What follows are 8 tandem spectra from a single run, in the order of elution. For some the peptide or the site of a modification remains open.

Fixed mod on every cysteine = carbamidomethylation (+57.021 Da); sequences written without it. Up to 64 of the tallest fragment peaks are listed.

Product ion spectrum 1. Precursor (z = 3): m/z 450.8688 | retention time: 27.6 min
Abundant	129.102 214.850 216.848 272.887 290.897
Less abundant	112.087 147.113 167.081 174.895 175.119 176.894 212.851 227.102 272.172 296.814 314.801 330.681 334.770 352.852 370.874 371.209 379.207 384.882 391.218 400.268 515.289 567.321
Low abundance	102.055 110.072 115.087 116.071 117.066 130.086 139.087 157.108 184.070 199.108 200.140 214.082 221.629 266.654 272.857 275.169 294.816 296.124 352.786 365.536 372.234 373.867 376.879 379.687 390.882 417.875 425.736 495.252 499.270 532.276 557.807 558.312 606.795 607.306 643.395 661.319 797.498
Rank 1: KAS[Phospho]PEPEGEAAGK
Estimated probability: 90%
Matched peaks: 129.102 [y1-H2O], 147.113 [y1], 495.252 [b5-H3PO4], 102.055 [imm E], 275.169 [y3], 200.140 [b2], 661.319 [y7], 130.086 [y1-NH3], 532.276 [y6], 379.687 [y8++], 184.070 [b3++]

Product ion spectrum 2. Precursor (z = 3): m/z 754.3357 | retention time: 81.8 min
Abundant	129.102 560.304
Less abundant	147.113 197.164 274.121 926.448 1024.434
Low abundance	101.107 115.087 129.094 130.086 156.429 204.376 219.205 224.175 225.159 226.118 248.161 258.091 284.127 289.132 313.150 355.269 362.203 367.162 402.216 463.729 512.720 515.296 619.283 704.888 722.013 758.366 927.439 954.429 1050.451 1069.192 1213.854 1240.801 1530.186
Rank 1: KILCKS[Phospho]PQSDPADT[Phospho]PTNTK
Estimated probability: 80%
Other contenders: KILCKSPQS[Phospho]DPADT[Phospho]PTNTK (prob. 10%)
The peaks do not settle the modification site.
Matched peaks for the leading candidate: 129.102 [y1-H2O], 560.304 [y5], 926.448 [y9-H3PO4], 147.113 [y1], 1024.434 [y9], 274.121 [internal LC], 130.086 [y1-NH3], 512.720 [y9++], 619.283 [b10++], 226.118 [internal PQ], 225.159 [b2-NH3], 289.132 [internal CK], 758.366 [y7-H3PO4], 515.296 [b4], 463.729 [y9-H3PO4++], 248.161 [y2], 355.269 [b3], 224.175 [b2-H2O], 362.203 [y3], 402.216 [internal LCK], 313.150 [internal PQS], 101.107 [a1]

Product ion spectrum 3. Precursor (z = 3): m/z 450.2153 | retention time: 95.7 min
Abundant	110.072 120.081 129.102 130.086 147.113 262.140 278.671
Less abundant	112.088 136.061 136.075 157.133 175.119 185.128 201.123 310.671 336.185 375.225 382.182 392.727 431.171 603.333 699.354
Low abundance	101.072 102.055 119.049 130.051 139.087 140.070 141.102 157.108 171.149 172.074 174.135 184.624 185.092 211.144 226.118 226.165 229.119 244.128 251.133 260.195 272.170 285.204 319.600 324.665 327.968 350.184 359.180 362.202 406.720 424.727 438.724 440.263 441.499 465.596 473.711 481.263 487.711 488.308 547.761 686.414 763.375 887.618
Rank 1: RKM[Oxidation]S[Phospho]FDIIDK
Estimated probability: 99%
Matched peaks: 129.102 [y1-H2O], 130.086 [y1-NH3], 147.113 [y1], 262.140 [y2], 120.081 [imm F], 382.182 [b6-H3PO4++], 375.225 [y3], 112.088 [imm R-NH3], 431.171 [b6++], 603.333 [y5], 438.724 [b7-H3PO4++], 324.665 [b5-H3PO4++], 285.204 [b2], 487.711 [b7++], 488.308 [y4], 251.133 [b4-H3PO4++], 244.128 [y2-H2O]

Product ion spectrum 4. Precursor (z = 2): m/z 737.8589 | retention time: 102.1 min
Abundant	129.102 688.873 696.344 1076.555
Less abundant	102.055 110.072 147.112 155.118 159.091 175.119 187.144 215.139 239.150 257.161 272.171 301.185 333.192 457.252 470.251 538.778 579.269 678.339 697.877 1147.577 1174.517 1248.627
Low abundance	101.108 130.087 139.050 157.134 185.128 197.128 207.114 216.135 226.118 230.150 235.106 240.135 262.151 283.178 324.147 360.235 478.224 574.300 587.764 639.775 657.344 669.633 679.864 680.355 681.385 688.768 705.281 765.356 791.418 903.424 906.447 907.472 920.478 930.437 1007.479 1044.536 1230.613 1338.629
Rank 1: KTAPTLS[Phospho]PEHWK
Estimated probability: 95%
Matched peaks: 129.102 [y1-H2O], 688.873 [precursor-H3PO4++], 1076.555 [y9-H3PO4], 696.344 [y5], 333.192 [y2], 470.251 [y3], 187.144 [internal TL-CO], 678.339 [y5-H2O], 110.072 [imm H], 159.091 [imm W], 538.778 [y9-H3PO4++], 1248.627 [y11-H3PO4], 301.185 [b3], 215.139 [internal TL], 102.055 [imm E], 147.112 [y1], 1174.517 [y9], 1147.577 [y10-H3PO4], 101.108 [a1], 1044.536 [b10-H3PO4], 587.764 [y9++], 907.472 [b9-H3PO4], 574.300 [y10-H3PO4++], 765.356 [y6-H3PO4], 130.087 [y1-NH3], 1230.613 [b11-H3PO4], 230.150 [b2], 681.385 [b7-H3PO4], 324.147 [internal HW], 283.178 [b3-H2O], 197.128 [internal TL-H2O], 705.281 [internal PTLS[Phospho]PE]

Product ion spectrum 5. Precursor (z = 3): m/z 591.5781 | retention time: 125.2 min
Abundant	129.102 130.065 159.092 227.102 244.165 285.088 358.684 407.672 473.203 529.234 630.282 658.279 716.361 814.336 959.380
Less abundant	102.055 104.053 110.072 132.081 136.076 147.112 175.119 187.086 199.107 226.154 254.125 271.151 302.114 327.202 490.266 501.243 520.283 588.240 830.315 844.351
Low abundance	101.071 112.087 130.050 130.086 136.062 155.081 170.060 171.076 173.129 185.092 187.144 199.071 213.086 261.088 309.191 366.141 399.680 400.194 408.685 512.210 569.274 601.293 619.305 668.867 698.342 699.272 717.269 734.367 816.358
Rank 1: NREEEWDPEYT[Phospho]PK
Estimated probability: 99%
Matched peaks: 159.092 [imm W], 658.279 [b5], 244.165 [y2], 814.336 [y6], 129.102 [y1-H2O], 407.672 [y6++], 959.380 [b7], 227.102 [internal PE], 716.361 [y6-H3PO4], 529.234 [b4], 358.684 [y6-H3PO4++], 630.282 [a5], 102.055 [imm E], 199.107 [internal PE-CO], 490.266 [y4-H3PO4], 271.151 [b2], 254.125 [b2-NH3], 136.076 [imm Y], 327.202 [y3-H3PO4], 147.112 [y1], 226.154 [y2-H2O], 588.240 [y4], 844.351 [b6], 302.114 [internal WD], 501.243 [a4], 816.358 [a6], 185.092 [internal DP-CO], 619.305 [y5-H3PO4], 130.086 [y1-NH3], 512.210 [b4-NH3], 400.194 [b3], 112.087 [imm R-NH3], 699.272 [y5-H2O], 213.086 [internal DP]

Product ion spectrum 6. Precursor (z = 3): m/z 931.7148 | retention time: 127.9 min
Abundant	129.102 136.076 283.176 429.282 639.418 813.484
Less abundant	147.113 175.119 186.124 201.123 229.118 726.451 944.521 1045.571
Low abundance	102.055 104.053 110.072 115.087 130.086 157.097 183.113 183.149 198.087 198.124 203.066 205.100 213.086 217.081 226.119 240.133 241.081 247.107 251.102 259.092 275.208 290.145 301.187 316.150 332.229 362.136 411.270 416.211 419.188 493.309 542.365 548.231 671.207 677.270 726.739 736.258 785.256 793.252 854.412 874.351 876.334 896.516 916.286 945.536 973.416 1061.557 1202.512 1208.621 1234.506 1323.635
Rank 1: LDSSEM[Oxidation]DHS[Phospho]ENEDYTMSSPLPGKK
Estimated probability: 50%
Other contenders: LDSS[Phospho]EM[Oxidation]DHSENEDYTMSSPLPGKK (prob. 45%)
The peaks do not settle the modification site.
Matched peaks for the leading candidate: 429.282 [y4], 129.102 [y1-H2O], 283.176 [internal PGK], 813.484 [y8], 639.418 [y6], 136.076 [imm Y], 229.118 [b2], 944.521 [y9], 726.451 [y7], 1045.571 [y10], 201.123 [a2], 186.124 [internal GK], 147.113 [y1], 793.252 [b13++], 332.229 [y3], 411.270 [y4-H2O], 130.086 [y1-NH3], 102.055 [imm E], 275.208 [y2], 316.150 [b3], 203.066 [internal DS], 217.081 [internal SE], 110.072 [imm H], 104.053 [imm M], 542.365 [y5], 726.739 [b12-H2O++]

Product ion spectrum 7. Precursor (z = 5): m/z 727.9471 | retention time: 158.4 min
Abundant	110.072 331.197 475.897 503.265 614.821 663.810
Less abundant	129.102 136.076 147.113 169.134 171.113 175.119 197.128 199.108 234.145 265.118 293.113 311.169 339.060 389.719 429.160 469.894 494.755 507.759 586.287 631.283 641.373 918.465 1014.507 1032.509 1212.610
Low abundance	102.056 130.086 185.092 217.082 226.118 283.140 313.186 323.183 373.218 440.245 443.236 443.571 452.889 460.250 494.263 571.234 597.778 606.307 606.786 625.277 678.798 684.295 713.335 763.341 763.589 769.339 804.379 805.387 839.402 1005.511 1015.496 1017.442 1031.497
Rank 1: RGLLSNHTGS[Phospho]PRS[Phospho]PSTTYLHTPTPSEDAAIPSK
Estimated probability: 70%
Other contenders: RGLLSNHTGS[Phospho]PRSPS[Phospho]TTYLHTPTPSEDAAIPSK (prob. 5%)
The peaks do not settle the modification site.
Matched peaks for the leading candidate: 331.197 [y3], 110.072 [imm H], 503.265 [b10-H3PO4++], 641.373 [b6], 136.076 [imm Y], 265.118 [internal TY], 234.145 [y2], 147.113 [y1], 129.102 [y1-H2O], 1014.507 [y10], 1212.610 [y12], 507.759 [y10++], 389.719 [b7++], 429.160 [internal PSED], 199.108 [internal TP], 171.113 [internal GL], 440.245 [b8++], 713.335 [b13-H3PO4++], 313.186 [y3-H2O], 185.092 [internal PS], 805.387 [b15-H3PO4++], 102.056 [imm E], 130.086 [y1-NH3], 217.082 [internal SE], 571.234 [internal PSEDAA], 1017.442 [b27+++], 452.889 [b12+++]

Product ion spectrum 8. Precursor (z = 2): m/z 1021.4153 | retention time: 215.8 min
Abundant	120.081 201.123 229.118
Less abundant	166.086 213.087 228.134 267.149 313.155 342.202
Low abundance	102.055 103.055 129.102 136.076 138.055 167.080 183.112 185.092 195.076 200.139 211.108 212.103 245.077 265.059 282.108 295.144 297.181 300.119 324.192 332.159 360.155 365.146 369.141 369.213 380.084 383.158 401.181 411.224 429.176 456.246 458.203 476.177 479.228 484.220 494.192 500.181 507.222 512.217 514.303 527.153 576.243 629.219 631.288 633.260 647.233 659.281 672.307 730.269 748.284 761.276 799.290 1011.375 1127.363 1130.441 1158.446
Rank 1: DILNPDSSMETS[Phospho]PDFFF
Estimated probability: 65%
Other contenders: DILNPDSSMET[Phospho]SPDFFF (prob. 15%); DILNPDSS[Phospho]METSPDFFF (prob. 5%)
The peaks do not settle the modification site.
Matched peaks for the leading candidate: 120.081 [imm F], 201.123 [a2], 229.118 [b2], 313.155 [y2], 213.087 [internal PD], 342.202 [b3], 228.134 [internal LN], 166.086 [y1], 360.155 [internal PDF], 282.108 [internal PDS-H2O], 647.233 [internal PDSSME], 300.119 [internal PDS], 456.246 [b4], 295.144 [y2-H2O], 200.139 [internal LN-CO], 265.059 [internal S[Phospho]P], 380.084 [internal S[Phospho]PD], 185.092 [internal PD-CO], 672.307 [y5], 212.103 [internal NP], 102.055 [imm E], 324.192 [b3-H2O], 507.222 [internal PDFF], 527.153 [internal S[Phospho]PDF], 211.108 [b2-H2O]

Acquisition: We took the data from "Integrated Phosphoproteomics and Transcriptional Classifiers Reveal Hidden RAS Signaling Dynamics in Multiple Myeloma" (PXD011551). Derived from Homo sapiens. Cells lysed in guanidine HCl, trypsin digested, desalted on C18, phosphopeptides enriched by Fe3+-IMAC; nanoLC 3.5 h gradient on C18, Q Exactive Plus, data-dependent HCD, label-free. Experimental condition: health: multiple myeloma; strain: AMO-1; extract: phosphopeptide enrichment (Fe3+-IMAC). Proteins were subjected to digestion with trypsin. Acquired on Q Exactive Plus with HCD.